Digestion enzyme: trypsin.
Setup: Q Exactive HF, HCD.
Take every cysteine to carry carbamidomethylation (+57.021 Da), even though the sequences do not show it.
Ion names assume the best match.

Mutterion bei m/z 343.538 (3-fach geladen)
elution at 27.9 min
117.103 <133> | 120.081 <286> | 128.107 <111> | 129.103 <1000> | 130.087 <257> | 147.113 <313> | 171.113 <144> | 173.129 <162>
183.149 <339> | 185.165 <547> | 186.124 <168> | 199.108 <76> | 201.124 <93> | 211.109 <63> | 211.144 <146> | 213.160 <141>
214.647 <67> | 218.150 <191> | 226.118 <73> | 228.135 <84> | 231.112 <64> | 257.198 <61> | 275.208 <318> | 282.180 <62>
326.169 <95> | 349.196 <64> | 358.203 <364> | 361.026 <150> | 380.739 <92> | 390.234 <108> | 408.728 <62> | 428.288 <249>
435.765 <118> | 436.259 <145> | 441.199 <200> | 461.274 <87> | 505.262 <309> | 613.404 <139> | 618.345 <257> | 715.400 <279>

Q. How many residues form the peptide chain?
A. Number of residues: 9.

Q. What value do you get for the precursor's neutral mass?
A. By the relation M = (m/z − 1.00728) × 3, M is 1027.592 Da.

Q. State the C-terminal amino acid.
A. Lysine, written K.

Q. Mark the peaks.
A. 147.113: y1, 275.208: y2, 390.234: y3, 505.262: y4, 618.345: y5, 715.400: y6, 358.203: y6(2+), 408.728: y7(2+), 213.160: b2, 129.103: y1-18, 130.087: y1-17, 257.198: y2-18, 349.196: y6-18(2+), 185.165: a2, 326.169: internal PID, 441.199: internal PIDD

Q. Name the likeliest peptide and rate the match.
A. LVTPIDDKK
Reliability: 99%
Other candidates: none

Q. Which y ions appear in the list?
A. y1, y2, y3, y4, y5, y6 and y7.

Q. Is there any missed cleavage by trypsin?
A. The missed-cleavage count is 1, with no cut after K8.

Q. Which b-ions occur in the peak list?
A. b2.

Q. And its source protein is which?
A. Oxidoreductase, Fe-S subunit (hydN2, Q180F9), residues 160 to 168.